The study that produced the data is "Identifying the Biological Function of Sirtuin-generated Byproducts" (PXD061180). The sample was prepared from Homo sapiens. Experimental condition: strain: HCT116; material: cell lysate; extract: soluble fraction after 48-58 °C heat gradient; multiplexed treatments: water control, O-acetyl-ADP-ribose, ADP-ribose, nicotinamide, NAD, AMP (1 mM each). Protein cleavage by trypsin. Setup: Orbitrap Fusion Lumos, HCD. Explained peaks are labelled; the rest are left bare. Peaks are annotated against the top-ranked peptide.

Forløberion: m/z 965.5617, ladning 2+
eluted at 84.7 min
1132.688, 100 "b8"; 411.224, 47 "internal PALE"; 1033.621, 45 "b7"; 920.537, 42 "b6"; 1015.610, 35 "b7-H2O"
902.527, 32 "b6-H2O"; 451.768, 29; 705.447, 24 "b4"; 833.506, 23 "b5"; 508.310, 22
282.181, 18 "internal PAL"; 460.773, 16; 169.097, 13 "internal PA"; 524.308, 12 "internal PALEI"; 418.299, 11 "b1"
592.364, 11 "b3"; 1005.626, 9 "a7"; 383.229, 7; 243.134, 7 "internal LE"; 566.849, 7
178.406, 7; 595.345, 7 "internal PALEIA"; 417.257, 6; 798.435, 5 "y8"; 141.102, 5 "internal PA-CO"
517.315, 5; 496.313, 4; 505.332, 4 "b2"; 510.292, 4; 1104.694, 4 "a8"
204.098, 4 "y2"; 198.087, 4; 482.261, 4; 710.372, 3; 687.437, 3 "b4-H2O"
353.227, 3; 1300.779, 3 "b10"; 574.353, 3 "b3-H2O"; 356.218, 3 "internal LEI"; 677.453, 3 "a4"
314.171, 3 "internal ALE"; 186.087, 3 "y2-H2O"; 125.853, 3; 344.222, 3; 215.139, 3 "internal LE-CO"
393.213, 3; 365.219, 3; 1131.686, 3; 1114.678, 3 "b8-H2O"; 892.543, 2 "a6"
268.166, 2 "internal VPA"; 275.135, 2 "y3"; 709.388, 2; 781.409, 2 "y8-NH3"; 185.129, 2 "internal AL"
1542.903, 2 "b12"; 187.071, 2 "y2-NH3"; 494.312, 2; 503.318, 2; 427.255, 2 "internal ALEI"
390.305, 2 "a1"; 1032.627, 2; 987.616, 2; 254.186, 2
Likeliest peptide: (+304.21)-ISSIQSIVPALEIANA - very strong
PTMs: a TMTpro tag on the N-terminus
Intensity explained: 77%
Protein match: 60 kDa heat shock protein, mitochondrial (HSPD1, P10809)
Protein's organism: Homo sapiens
Neutral mass: 1929.109 Da